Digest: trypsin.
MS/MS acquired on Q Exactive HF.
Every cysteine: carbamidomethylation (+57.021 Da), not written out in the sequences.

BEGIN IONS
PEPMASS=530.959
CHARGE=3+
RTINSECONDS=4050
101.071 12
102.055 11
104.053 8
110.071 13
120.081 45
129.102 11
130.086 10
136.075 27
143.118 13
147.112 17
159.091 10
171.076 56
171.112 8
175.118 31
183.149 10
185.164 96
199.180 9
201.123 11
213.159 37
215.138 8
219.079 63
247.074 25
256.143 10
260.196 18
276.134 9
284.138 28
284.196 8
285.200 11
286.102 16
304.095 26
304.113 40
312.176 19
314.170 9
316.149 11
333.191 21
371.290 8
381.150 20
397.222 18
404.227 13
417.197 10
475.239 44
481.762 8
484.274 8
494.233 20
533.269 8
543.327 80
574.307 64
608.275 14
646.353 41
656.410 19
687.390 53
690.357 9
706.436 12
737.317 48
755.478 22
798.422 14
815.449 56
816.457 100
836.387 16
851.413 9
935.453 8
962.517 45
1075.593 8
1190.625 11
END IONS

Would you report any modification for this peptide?
No, none to report.

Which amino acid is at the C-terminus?
The residue is arginine (R).

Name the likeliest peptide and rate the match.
{"VLTSDLFQIVYHR": 0.99}

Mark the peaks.
y1 175.12
y2 312.18
y3 475.24
y4 574.31
y5 687.39
y6 815.45
y7 962.52
y7^2 481.76
y8 1075.59
y9 1190.63
b2 213.16
y6-17 798.42
a2 185.16
internal TSD-18 286.10
internal TSD 304.11
internal SDL 316.15
internal LTSD 417.20
imm. Q 101.07
imm. H 110.07
imm. F 120.08
imm. Y 136.08

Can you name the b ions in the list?
b2.